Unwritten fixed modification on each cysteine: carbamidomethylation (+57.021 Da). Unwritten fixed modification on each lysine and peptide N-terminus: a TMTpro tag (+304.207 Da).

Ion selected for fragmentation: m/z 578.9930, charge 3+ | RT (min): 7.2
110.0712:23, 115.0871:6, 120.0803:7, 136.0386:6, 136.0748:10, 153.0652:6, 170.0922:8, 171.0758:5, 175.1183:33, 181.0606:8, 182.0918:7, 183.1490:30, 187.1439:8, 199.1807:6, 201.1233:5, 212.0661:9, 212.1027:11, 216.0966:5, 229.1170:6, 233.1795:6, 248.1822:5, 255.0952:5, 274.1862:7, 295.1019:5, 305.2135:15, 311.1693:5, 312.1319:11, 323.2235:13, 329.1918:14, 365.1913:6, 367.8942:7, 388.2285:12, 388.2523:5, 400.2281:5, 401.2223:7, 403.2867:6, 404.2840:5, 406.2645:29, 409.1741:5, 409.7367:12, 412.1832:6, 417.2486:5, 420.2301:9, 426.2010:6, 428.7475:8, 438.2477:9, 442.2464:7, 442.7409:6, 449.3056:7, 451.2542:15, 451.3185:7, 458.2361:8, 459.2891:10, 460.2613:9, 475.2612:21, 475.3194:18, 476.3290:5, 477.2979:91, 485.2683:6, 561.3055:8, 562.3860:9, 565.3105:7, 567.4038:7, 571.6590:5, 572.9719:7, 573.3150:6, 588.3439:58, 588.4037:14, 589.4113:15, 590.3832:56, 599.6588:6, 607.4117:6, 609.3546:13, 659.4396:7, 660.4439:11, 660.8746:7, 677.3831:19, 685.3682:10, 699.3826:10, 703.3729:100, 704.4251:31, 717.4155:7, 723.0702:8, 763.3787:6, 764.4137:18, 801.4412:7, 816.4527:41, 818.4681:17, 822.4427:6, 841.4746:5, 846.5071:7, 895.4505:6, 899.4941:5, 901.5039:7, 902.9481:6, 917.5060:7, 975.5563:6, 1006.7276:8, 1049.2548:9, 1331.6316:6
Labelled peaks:
- 175.1183: y1 +R
- 274.1862: y2 +V
- 388.2285: y3 +N
- 475.2612: y4 +S
- 588.3439: y5 +L
- 703.3729: y6 +D
- 816.4527: y7 +L
- 917.5060: y8 +T
- 420.2301: y11^3+ +LNN
- 406.2645: b1 +T
- 477.2979: b2 +A
- 590.3832: b3 +L
- 704.4251: b4 +N
- 818.4681: b5 +N
- 458.2361: y4-NH3
- 685.3682: y6-H2O
- 899.4941: y8-H2O
- 459.2891: b2-H2O
- 801.4412: b5-NH3
- 901.5039: b6-H2O
- 449.3056: a2
- 562.3860: a3
- 573.3150: p-NH3^3+
- 201.1233: internal LS
- 216.0966: internal NT
- 229.1170: internal LD
- 305.2135: whole tag
Call: TALNNTLDLSNVR
Certainty: secure, 99%
Calculated monoisotopic mass: 1733.9597 Da
Precursor error: -1.4 ppm
Protein: WASH complex subunit 5 (WASHC5, Q12768)
Location: 312-324
Protein's organism: Homo sapiens
Observed mass: 1733.957 Da
Order taken from the database: none

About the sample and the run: The sample was sourced from Homo sapiens. Sample details: run type: fraction series; material: spinal cord tissue; extract: high-pH reversed-phase peptide fraction; fraction: 86. Proteins were subjected to digestion with trypsin. The mass spectrometer used was Orbitrap Astral, with HCD as the fragmentation method.